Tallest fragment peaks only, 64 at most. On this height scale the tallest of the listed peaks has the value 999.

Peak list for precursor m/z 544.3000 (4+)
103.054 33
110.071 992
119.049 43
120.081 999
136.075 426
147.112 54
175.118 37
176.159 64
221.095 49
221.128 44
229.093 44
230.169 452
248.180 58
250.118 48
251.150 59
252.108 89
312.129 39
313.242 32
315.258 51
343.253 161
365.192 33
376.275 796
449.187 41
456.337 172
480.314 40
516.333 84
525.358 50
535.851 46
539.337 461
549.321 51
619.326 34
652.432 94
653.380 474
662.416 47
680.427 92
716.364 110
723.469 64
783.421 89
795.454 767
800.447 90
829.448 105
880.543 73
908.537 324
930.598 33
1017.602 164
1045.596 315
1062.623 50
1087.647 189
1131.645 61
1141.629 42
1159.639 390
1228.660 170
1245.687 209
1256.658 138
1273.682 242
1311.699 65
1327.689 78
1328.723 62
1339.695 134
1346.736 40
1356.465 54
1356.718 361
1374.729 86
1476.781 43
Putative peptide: [TMT6plex]-LISHDIHNNTFNYK[TMT6plex]
Posterior probability: 0.99
Elemental formula: C93[13C]8H154N24[15N]2O27
Calculated mass: 2173.1686 Da
Precursor mass error: +1.1 ppm
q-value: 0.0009
Precursor neutral mass: 2173.171 Da
Order not fixed by the main ion series: S3-H4
Peaks accounted for: 376.275 = y1, 539.337 = y2, 653.380 = y3, 800.447 = y4, 343.253 = b1, 456.337 = b2, 680.427 = b4, 795.454 = b5, 908.537 = b6, 1045.596 = b7, 1159.639 = b8, 1273.682 = b9, 1374.729 = b10, 783.421 = y4-NH3, 525.358 = b3-H2O, 662.416 = b4-H2O, 1141.629 = b8-H2O, 1256.658 = b9-NH3, 1356.718 = b10-H2O, 315.258 = a1, 652.432 = a4, 880.543 = a6, 1017.602 = a7, 1131.645 = a8, 1245.687 = a9, 1346.736 = a10, 229.093 = int(NN), 251.150 = int(IH), 252.108 = int(HN), 365.192 = int(IHN), 110.071 = immonium H, 120.081 = immonium F, 136.075 = immonium Y, 230.169 = tag ion

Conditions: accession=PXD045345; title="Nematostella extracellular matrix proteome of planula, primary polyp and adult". The analysed material came from Nematostella vectensis. Sample details: material: decellularized mesoglea (extracellular matrix). Protease for the digest: trypsin. Instrument of acquisition: Q Exactive.